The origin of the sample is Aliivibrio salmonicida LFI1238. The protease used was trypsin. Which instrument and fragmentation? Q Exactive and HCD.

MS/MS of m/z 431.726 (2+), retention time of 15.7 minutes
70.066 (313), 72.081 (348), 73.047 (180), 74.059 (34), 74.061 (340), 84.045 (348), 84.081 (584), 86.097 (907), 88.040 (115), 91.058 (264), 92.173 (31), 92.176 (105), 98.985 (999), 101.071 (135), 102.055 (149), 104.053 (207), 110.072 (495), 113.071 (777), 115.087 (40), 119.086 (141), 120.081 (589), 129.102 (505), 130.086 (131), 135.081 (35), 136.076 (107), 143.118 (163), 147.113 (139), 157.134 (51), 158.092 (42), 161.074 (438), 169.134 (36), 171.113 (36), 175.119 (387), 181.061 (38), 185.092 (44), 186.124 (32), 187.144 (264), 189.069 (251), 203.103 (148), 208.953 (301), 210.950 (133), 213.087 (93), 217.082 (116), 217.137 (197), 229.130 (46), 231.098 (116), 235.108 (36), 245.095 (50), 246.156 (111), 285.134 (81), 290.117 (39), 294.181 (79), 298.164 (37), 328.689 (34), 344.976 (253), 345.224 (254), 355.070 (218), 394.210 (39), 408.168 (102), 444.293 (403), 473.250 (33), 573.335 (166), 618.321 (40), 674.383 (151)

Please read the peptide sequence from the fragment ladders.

The precursor at m/z 431.726 with charge 2+ has a neutral mass of 861.437 Da.

y ladder as read from the C-terminus, with water plus a proton (19.018) as the base:
y1 175.119: +156.101 = R
y2 246.156: +71.037 = A
y3 345.224: +99.068 = V
y4 444.293: +99.069 = V
y5 573.335: +129.042 = E
y6 674.383: +101.048 = T
Beyond the last y ion, up to the whole peptide (MH+): 188.06 = a gap (could be G + M, or S + T, in either order)

The b series is read from the N-terminus and starts from a proton (1.007):
b2 189.069: +188.062 = a gap (could be G + M, or S + T, in either order)
b3 290.117: +101.048 = T

Together the steps give (188.062 Da)TEVVAR, with each open stretch written as its mass.

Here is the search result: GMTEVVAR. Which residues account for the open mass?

Gap 188.062 -> GM (188.062)
Peptide mass: 861.438 Da (calculated).

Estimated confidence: secure, 99%
Annotated peaks:
- 175.119: y1 +R
- 246.156: y2 +A
- 345.224: y3 +V
- 444.293: y4 +V
- 573.335: y5 +E
- 674.383: y6 +T
- 189.069: b2 +GM
- 290.117: b3 +T
- 158.092: y1-17
- 229.130: y2-17
- 328.689: y6-18(2+)
- 394.210: y7-18(2+)
- 161.074: a2
- 72.081: immonium V
- 74.061: immonium T
- 84.045: immonium E-18
- 102.055: immonium E
- 104.053: immonium M